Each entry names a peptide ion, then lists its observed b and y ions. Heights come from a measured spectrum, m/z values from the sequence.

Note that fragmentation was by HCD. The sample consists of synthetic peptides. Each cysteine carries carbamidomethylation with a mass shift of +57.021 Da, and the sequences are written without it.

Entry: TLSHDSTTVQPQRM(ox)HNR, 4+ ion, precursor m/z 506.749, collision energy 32
942.453;0.040 "b9"
843.384;0.130 "b8"
793.379;0.200 "y13(2+)"
742.337;0.090 "b7"
735.865;0.100 "y12(2+)"
692.349;0.060 "y11(2+)"
641.825;0.140 "y10(2+)"
641.646;0.070 "y16(3+)"
641.289;0.070 "b6"
603.952;0.260 "y15(3+)"
591.301;0.340 "y9(2+)"
574.941;0.080 "y14(3+)"
541.767;0.390 "y8(2+)"
477.738;1.000 "y7(2+)"
439.230;0.030 "b4"
429.212;0.040 "y6(2+)"
318.828;0.070 "y7(3+)"
215.139;0.050 "b2"
175.119;0.070 "y1"

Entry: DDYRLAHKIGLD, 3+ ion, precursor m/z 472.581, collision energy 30
871.406;0.200 "b7"
753.425;0.060 "y7"
734.347;0.340 "b6"
682.388;0.370 "y6"
663.310;0.230 "b5"
650.854;0.340 "y11(2+)"
641.849;0.410 "b11(2+)"
593.341;0.650 "y10(2+)"
585.307;0.560 "b10(2+)"
556.796;0.170 "b9(2+)"
550.226;0.320 "b4"
545.329;0.560 "y5"
511.809;0.140 "y9(2+)"
500.254;0.310 "b8(2+)"
436.206;0.110 "b7(2+)"
433.758;0.050 "y8(2+)"
417.234;0.070 "y4"
377.216;0.100 "y7(2+)"
341.698;0.440 "y6(2+)"
332.158;0.070 "b5(2+)"
304.150;0.050 "y3"
275.616;0.120 "b4(2+)"
247.129;0.150 "y2"
231.061;0.260 "b2"
134.045;1.000 "y1"

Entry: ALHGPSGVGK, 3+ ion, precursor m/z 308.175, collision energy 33
620.315;0.030 "b7"
601.330;0.100 "y7"
544.309;0.040 "y6"
447.256;0.130 "y5"
379.209;0.150 "b4"
369.698;0.070 "y8(2+)"
360.224;0.220 "y4"
322.187;0.190 "b3"
303.203;0.120 "y3"
204.134;1.000 "y2"
190.108;0.020 "b4(2+)"
185.128;0.020 "b2"
161.597;0.050 "b3(2+)"
152.105;0.040 "y3(2+)"
147.113;0.300 "y1"

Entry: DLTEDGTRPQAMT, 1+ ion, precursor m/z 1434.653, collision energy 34
1319.626;0.160 "y12"
1315.595;0.030 "b12"
1206.542;0.010 "y11"
1113.517;0.010 "b10"
1105.494;0.010 "y10"
976.452;0.090 "y9"
888.406;0.140 "b8"
861.425;1.000 "y8"
804.403;0.010 "y7"
732.305;0.010 "b7"
703.356;0.020 "y6"
574.235;0.010 "b5"
547.254;0.160 "y5"
330.166;0.010 "b3"
229.118;0.010 "b2"

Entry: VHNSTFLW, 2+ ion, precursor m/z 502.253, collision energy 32
799.410;0.220 "b7"
686.326;0.470 "b6"
539.257;0.190 "b5"
438.210;0.080 "b4"
351.178;0.160 "b3"
318.181;0.200 "y2"
237.135;0.280 "b2"
205.097;1.000 "y1"

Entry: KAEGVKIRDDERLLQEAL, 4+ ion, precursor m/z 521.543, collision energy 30
941.013;0.030 "b16(2+)"
652.357;0.080 "y17(3+)"
651.357;0.800 "b17(3+)"
628.678;0.080 "y16(3+)"
627.678;1.000 "b16(3+)"
585.664;0.020 "y15(3+)"
584.664;0.270 "b15(3+)"
556.807;0.030 "b10(2+)"
541.977;0.040 "b14(3+)"
203.139;0.080 "y2"
200.139;0.010 "b2"
132.102;0.300 "y1"